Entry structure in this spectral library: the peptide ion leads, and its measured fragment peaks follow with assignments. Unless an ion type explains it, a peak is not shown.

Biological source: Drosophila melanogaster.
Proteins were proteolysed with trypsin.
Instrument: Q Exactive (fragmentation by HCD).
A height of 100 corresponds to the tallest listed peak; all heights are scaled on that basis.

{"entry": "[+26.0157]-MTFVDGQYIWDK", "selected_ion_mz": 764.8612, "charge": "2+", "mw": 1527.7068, "mass_to_charge": [1270.605, 1123.552, 1024.468, 909.441, 724.365, 561.303, 505.243, 464.178, 448.219, 406.178, 388.167, 349.150, 302.114, 301.115, 277.155, 262.139, 259.111, 249.159, 247.144, 241.100, 231.116, 219.149, 186.088, 159.092, 158.062, 147.113, 136.076, 130.086, 130.069, 129.102, 120.081], "relInt": [19.3, 19.1, 30.1, 19.9, 10.9, 19.4, 6.6, 18.6, 50.8, 21.7, 37.1, 8.4, 6.4, 16.5, 6.0, 25.6, 61.7, 6.1, 8.7, 100.0, 48.0, 13.1, 7.3, 17.6, 11.3, 17.0, 54.7, 8.9, 82.6, 10.3, 84.5], "ion": ["y10+", "y9+", "y8+", "y7+", "y5+", "y4+", "b4+", "DGQY internal", "y3+", "b3+", "b3-H2O+", "GQY internal", "WD internal", "DGQ internal", "YI internal", "y2+", "b2+", "YI-CO internal", "FV internal", "b2-H2O+", "a2+", "FV-CO internal", "GQ internal", "immonium W", "b1+", "y1+", "immonium Y", "y1-NH3+", "a1+", "y1-H2O+", "immonium F"]}
Est. probability: 85%

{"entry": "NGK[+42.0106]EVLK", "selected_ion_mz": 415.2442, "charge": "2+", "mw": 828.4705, "mass_to_charge": [715.438, 658.407, 488.308, 471.217, 470.297, 456.245, 454.193, 359.265, 357.177, 342.175, 329.709, 325.149, 260.197, 242.187, 172.072, 147.113, 144.077, 143.118, 130.086, 129.102, 126.091, 87.056, 86.097, 84.081, 72.081], "relInt": [8.2, 2.9, 38.7, 5.1, 16.0, 5.5, 6.8, 12.7, 14.4, 10.3, 4.7, 11.8, 42.3, 5.0, 7.7, 73.6, 7.9, 3.3, 46.7, 36.0, 100.0, 63.4, 17.0, 53.2, 9.7], "ion": ["y6+", "y5+", "y4+", "b4+", "y4-H2O+", "GK[+42.0106]EV internal", "b4-NH3+", "y3+", "GK[+42.0106]E internal", "b3+", "y5++", "b3-NH3+", "y2+", "y2-H2O+", "b2+", "y1+", "a2+", "immonium K(ac)", "y1-NH3+", "y1-H2O+", "immonium K(ac)-NH3", "a1+", "immonium L/I", "immonium K-NH3", "immonium V"]}
Est. probability: 90%